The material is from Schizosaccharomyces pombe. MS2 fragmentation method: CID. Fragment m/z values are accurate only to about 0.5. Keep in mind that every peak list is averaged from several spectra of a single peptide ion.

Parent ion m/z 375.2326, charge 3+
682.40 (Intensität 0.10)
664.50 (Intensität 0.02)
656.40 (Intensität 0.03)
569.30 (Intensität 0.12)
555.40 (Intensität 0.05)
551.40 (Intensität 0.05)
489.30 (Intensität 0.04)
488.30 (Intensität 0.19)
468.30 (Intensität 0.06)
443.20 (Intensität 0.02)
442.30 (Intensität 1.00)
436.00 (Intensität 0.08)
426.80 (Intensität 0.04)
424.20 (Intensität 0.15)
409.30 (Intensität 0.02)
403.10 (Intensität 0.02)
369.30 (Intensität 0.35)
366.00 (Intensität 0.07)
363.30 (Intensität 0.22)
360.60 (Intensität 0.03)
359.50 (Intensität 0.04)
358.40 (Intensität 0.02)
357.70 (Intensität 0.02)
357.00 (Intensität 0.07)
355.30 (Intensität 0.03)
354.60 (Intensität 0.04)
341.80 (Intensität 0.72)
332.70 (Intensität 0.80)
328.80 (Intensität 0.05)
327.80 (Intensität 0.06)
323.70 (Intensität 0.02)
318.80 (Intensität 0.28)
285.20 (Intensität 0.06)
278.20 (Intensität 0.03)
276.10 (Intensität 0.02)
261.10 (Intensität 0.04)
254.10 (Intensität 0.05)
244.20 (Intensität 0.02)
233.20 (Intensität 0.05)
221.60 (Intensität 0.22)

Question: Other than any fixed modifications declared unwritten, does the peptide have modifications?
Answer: No, nothing to report.

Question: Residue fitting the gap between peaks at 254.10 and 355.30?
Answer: That is a gap of 101.20, so it matches threonine (T) (residue mass 101.05).

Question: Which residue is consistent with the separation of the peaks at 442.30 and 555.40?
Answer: The gap amounts to 113.10; the matching residue is leucine or isoleucine (L/I) at residue mass 113.08.

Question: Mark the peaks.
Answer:
221.60,y4 2+
244.20,y2
254.10,b2
278.20,y5 2+
285.20,b5 2+
332.70,b6-H2O 2+
341.80,b6 2+
355.30,b3
369.30,prec-H2O 3+
424.20,y4-H2O
436.00,y8 2+
442.30,y4
443.20,y4 isotope
468.30,b4
555.40,y5
569.30,b5
656.40,y6
682.40,b6

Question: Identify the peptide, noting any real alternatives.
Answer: RPTLTIPTPK (high, 99%)